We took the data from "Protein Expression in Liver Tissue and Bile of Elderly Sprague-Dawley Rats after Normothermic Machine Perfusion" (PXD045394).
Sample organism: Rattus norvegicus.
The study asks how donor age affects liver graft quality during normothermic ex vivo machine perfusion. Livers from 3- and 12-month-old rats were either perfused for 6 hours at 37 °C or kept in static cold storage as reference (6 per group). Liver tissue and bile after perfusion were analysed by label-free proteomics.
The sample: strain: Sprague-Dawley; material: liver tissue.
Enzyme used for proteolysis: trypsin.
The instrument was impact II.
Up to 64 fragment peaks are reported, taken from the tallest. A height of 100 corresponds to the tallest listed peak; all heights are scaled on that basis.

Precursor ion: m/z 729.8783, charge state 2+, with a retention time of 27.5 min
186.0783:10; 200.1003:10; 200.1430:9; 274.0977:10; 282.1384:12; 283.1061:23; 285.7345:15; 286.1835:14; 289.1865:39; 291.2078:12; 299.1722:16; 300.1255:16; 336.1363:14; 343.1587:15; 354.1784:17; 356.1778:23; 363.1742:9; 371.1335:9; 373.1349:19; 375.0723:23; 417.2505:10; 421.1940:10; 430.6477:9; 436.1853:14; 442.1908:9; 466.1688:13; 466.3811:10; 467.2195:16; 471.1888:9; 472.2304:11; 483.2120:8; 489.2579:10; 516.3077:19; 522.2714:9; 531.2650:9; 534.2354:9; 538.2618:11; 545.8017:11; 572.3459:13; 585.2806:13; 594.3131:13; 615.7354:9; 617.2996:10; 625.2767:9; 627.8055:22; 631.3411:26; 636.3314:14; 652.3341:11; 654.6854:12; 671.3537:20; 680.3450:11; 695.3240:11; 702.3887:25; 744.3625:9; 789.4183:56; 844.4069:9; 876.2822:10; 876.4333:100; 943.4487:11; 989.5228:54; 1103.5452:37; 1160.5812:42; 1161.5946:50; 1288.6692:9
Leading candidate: VAQGNLSSADVQAAK
Conf.: near certain
Could also be: none
Elemental formula: C60H103N19O23 | Precursor mass error: -3.7 ppm | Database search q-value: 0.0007 | Source protein: Cytochrome b-c1 complex subunit 2, mitochondrial (Uqcrc2, P32551) | Position in protein: 360-374 | Protein's organism: Rattus norvegicus | Cleavage: one end was not made by the enzyme
Fragment ions: 289.1865 is y3; 299.1722 is b3; 343.1587 is int(DVQ); 417.2505 is y4; 516.3077 is y5; 631.3411 is y6; 652.3341 is b7-H2O; 671.3537 is y14-H2O++; 680.3450 is y14++; 702.3887 is y7; 789.4183 is y8; 876.4333 is y9; 943.4487 is b10; 989.5228 is y10; 1160.5812 is y12; 1161.5946 is y12 13C; 1288.6692 is y13